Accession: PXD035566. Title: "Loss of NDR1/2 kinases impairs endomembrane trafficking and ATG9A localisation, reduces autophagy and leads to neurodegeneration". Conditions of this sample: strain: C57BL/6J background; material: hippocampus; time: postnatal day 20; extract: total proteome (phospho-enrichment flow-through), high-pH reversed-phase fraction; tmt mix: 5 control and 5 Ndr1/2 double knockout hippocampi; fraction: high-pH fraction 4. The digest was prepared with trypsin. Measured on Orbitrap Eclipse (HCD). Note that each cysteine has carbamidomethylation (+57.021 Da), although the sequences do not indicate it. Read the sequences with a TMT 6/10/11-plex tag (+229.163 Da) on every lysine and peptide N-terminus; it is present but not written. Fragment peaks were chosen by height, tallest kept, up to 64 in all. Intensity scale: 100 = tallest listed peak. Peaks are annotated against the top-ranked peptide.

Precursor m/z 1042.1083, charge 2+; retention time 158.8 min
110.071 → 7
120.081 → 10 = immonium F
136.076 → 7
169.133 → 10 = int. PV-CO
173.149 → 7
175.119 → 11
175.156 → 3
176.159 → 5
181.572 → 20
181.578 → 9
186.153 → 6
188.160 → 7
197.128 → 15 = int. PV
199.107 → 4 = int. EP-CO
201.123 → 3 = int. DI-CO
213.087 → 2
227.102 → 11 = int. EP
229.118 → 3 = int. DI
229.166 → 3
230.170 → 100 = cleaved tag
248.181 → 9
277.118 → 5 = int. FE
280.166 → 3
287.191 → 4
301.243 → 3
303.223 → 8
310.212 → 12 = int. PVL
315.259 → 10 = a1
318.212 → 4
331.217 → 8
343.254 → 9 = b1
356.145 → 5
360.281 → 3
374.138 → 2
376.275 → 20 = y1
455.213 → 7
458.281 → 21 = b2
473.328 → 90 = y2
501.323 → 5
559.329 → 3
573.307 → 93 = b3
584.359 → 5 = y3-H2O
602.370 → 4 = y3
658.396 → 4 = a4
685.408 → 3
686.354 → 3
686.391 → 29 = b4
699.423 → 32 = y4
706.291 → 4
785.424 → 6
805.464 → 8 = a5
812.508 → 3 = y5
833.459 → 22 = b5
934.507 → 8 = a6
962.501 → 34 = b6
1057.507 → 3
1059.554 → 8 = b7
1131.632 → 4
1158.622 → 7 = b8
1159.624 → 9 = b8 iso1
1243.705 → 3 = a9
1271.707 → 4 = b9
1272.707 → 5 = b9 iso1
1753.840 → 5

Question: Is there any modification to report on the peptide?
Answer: Negative.

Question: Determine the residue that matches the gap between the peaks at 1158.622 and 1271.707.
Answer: The interval measures 113.085 and matches leucine or isoleucine (L/I), residue mass 113.084.

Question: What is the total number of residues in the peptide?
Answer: 14 residues long.

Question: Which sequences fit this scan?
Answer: LDDIFEPVLIPEPK (0.99)
Further peaks fit a co-eluting peptide: TPEEVIEYSAVFWER/2 at m/z 1042.53, with y1 175.12, b4 686.35, b5 785.42, y8 1057.51, y14 1753.84